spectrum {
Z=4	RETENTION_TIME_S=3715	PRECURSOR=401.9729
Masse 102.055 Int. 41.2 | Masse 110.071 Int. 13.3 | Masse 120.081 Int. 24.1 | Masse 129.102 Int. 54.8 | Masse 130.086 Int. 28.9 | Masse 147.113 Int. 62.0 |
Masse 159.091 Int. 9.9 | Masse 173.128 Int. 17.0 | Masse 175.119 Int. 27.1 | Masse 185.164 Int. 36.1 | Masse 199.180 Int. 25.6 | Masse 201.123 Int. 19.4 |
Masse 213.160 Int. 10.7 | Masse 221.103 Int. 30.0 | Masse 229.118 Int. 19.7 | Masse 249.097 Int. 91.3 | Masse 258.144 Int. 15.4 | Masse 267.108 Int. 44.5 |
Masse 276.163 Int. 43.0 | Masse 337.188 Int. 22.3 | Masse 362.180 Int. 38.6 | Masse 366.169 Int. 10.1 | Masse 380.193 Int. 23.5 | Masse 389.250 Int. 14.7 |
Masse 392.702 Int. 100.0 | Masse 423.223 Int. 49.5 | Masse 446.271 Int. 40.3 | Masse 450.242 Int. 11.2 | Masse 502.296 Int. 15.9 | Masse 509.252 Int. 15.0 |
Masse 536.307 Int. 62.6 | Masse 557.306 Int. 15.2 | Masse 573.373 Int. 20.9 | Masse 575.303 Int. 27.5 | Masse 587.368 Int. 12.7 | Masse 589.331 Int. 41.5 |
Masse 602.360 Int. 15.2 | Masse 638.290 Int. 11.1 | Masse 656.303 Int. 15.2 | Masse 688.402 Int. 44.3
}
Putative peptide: ILHDHVTTIEGLTR
Confidence: 90%
Modified residues: none
Calculated mass: 1603.8682 Da
Matched intensity: 25%
Bonds covered: 6 of 13
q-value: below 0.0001
Fragment assignments: {"y6": 688.402, "y2": 276.163, "Imm-E": 102.055, "y4": 446.271, "y5": 575.303, "y1": 175.119, "a2": 199.180, "y5-H2O": 557.306, "y3": 389.250, "Imm-H": 110.071, "b8-H2O^2+": 450.242}

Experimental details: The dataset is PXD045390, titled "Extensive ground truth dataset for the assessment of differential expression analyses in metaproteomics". The protein sample was treated with trypsin for digestion. Instrument used: Orbitrap Exploris 480. Fragmentation used: HCD.